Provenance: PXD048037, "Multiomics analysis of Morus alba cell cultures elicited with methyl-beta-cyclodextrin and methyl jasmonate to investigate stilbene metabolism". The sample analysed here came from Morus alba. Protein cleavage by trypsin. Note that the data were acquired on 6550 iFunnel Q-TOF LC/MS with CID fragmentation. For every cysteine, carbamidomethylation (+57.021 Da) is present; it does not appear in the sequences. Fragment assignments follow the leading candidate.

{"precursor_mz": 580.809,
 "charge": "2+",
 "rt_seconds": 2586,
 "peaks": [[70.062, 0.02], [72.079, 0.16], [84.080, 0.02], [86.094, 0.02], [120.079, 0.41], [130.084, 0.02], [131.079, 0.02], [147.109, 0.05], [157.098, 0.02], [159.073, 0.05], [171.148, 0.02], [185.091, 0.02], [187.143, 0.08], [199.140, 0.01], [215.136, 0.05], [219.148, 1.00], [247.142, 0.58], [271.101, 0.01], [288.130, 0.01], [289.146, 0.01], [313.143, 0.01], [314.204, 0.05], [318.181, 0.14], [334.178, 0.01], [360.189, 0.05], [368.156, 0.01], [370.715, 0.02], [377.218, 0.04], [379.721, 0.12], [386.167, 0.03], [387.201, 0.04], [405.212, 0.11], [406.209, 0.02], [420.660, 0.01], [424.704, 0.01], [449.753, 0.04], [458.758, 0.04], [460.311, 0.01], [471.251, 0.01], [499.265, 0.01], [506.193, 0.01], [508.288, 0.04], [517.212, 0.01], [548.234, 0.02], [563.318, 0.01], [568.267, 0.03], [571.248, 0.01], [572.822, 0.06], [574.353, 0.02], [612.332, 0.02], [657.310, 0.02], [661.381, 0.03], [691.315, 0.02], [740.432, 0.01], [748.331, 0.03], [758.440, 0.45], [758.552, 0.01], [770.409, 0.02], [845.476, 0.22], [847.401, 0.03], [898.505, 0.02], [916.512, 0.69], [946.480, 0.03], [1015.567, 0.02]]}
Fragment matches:
691.315: y6
748.331: y7
847.401: y8
946.480: y9
215.136: b2
314.204: b3
187.143: a2
72.079: immonium V
86.094: immonium L/I
Candidates, best first: {"TIVVGGSEGWR": "90%"}
Modified residues: none
Calculated mass: 1159.5986 Da
Backbone bonds with an ion: 4 of 10
Protein: Phytocyanin domain-containing protein (L484_026102, W9R807)
Measured neutral mass: 1159.603 Da
Residues whose order the peaks leave open: T1-I2, G6-R11